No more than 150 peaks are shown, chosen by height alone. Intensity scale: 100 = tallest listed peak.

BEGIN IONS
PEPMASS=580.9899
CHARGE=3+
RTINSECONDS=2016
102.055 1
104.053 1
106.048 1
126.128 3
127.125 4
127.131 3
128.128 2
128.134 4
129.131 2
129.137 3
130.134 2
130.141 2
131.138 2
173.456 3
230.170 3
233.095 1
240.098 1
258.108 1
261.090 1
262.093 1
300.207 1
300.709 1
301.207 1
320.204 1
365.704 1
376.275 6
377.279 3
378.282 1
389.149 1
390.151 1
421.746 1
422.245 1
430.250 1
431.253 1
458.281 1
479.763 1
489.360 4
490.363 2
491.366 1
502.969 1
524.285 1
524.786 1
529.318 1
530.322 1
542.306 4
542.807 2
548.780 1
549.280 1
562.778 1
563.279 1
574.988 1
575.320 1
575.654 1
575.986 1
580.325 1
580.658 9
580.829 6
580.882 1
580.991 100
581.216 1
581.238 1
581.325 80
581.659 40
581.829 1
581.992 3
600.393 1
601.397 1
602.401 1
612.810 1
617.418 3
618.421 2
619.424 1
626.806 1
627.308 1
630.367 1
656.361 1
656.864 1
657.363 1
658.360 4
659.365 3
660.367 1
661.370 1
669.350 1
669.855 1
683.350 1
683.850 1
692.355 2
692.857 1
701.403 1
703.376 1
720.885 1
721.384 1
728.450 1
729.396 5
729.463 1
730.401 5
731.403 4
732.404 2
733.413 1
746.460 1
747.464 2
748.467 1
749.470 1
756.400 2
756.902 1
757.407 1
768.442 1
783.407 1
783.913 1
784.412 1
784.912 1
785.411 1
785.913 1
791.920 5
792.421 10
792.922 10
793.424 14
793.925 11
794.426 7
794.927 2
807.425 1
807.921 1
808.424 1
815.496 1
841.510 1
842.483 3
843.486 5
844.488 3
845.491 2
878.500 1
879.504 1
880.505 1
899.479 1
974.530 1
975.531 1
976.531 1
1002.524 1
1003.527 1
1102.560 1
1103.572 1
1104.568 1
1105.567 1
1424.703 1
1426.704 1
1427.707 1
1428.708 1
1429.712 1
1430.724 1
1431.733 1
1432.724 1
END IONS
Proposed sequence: [TMT6plex]-AEVEAIMEQLK[TMT6plex] + a sodium ion in place of a proton (+21.982 Da) (site open) (highly likely)
From protein: Outer dense fiber protein 2 (ODF2, Q5BJF6)
Position in protein: 379-389
Species: Homo sapiens
Matched peaks: 376.275 is y1 | 489.360 is y2 | 617.418 is y3 | 768.442 is y4 | 899.479 is y5 | 542.306 is y7^2 | 656.361 is y9^2 | 720.885 is y10^2 | 301.207 is b1 | 430.250 is b2 | 529.318 is b3 | 658.360 is b4 | 729.396 is b5 | 842.483 is b6 | 600.393 is y3-17 | 630.367 is a4 | 701.403 is a5 | 574.988 is precursor-18^3 | 575.320 is precursor-17^3 | 580.991 is precursor^3 | 102.055 is immonium E | 104.053 is immonium M | 230.170 is cleaved tag | 126.128 is reporter | 127.125 is reporter | 127.131 is reporter | 128.128 is reporter | 128.134 is reporter | 129.131 is reporter | 129.137 is reporter | 130.134 is reporter | 130.141 is reporter | 131.138 is reporter | 377.279 is y1 13C | 378.282 is y1 13C2 | 431.253 is b2 13C | 490.363 is y2 13C | 491.366 is y2 13C2 | 530.322 is b3 13C | 542.807 is y7^2 13C | 575.654 is precursor-17^3 13C | 575.986 is precursor-17^3 13C2 | 581.325 is precursor^3 13C | 581.659 is precursor^3 13C2 | 581.992 is precursor^3 13C3 | 618.421 is y3 13C | 619.424 is y3 13C2 | 656.864 is y9^2 13C | 657.363 is y9^2 13C2 | 659.365 is b4 13C | 660.367 is b4 13C2 | 661.370 is b4 13C3 | 721.384 is y10^2 13C

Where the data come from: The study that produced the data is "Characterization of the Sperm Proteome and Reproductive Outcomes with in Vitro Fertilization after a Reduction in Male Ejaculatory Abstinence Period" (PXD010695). Sample origin: Homo sapiens. Conditions of this sample: material: sperm from semen; clinical group: normal. Proteins were cut into peptides with trypsin. Spectra were recorded on Orbitrap Fusion using HCD fragmentation.